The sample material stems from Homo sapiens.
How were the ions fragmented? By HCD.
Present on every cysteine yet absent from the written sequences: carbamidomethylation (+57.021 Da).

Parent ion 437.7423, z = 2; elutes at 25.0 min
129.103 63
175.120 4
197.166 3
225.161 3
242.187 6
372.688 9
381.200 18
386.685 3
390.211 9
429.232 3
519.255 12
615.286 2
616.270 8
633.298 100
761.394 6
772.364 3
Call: LKNENTR
Confidence in the match: 99%
Lower-ranked matches: none close
PTMs: none
Molecular formula: C35H63N13O13
Calculated mass: 873.4668 Da
Precursor error: +3.7 ppm
Measured neutral mass: 873.470 Da
Labelled peaks:
129.103 63 ?
175.120 4 y1
197.166 3 ?
225.161 3 b2-NH3
242.187 6 b2
372.688 9 y6-NH3 2+
381.200 18 y6 2+
386.685 3 ?
390.211 9 y3
429.232 3 precursor-NH3 2+
519.255 12 y4
615.286 2 y5-H2O
616.270 8 y5-NH3
633.298 100 y5
761.394 6 y6
772.364 3 ?